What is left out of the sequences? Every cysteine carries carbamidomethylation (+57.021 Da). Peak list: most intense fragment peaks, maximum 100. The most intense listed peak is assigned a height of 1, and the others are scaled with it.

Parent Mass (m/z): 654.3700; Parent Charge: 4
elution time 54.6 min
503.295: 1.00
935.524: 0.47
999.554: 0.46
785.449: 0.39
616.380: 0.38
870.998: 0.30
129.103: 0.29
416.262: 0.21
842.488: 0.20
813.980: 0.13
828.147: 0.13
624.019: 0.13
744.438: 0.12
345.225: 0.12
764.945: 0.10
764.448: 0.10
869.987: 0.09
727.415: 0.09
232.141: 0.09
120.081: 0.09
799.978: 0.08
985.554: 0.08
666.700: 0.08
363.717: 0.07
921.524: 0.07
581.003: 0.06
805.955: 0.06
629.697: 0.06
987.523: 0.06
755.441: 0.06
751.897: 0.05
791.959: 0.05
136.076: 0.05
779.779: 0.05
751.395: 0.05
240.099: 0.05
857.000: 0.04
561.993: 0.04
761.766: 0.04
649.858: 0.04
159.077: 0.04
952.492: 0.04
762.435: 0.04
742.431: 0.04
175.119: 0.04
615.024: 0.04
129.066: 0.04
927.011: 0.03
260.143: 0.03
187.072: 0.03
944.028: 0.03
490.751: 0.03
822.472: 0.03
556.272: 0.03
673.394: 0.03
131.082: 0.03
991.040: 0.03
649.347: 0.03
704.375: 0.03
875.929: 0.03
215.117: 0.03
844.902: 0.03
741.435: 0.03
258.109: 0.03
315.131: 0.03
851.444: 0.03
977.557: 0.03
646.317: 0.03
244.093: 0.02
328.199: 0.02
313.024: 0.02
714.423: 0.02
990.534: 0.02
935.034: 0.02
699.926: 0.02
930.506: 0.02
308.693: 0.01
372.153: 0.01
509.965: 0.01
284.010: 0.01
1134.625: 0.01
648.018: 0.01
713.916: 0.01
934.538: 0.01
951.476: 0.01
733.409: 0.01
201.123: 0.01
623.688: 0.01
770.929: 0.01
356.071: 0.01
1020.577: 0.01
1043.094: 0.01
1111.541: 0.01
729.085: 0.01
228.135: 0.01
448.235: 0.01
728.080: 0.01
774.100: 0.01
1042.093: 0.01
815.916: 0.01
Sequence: MKAVVQRVTRASVTVGGEQISAIGR isolated at M+1 (strong, 90%)
Theoretical neutral mass: 2612.4544 Da
Bond coverage: 15 of 24
Protein: D-aminoacyl-tRNA deacylase 1 (DTD1, Q8TEA8)
Organism: Homo sapiens
Order not fixed by the main ion series: V4-V13
Fragment ions: {"175.119": "y1+", "232.141": "y2+", "345.225": "y3+", "416.262": "y4+", "503.295": "y5+", "616.380": "y6+", "308.693": "y6++", "744.438": "y7+", "930.506": "y9+", "987.523": "y10+", "761.766": "y22+++", "785.449": "y23+++", "828.147": "y24+++", "260.143": "b2+", "713.916": "b13++", "764.448": "b14++", "509.965": "b14+++", "813.980": "b15++", "842.488": "b16++", "561.993": "b16+++", "870.998": "b17++", "581.003": "b17+++", "935.524": "b18++", "624.019": "b18+++", "999.554": "b19++", "666.700": "b19+++", "733.409": "b21+++", "215.117": "y2-NH3+", "328.199": "y3-NH3+", "727.415": "y7-NH3+", "363.717": "y7-H2O++", "755.441": "b14-H2O++", "927.011": "b18-NH3++", "991.040": "b19-NH3++", "131.082": "internal AS-CO", "159.077": "internal AS", "187.072": "internal GE", "201.123": "internal VT", "228.135": "internal VQ", "240.099": "internal EQ-H2O", "244.093": "internal GGE", "258.109": "internal EQ", "315.131": "internal GEQ", "372.153": "internal GGEQ", "714.423": "b13++ iso1", "764.945": "b14++ iso1"}

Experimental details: Sample source (organism): Homo sapiens. Proteins were proteolysed with trypsin. Peptide fragmentation: HCD.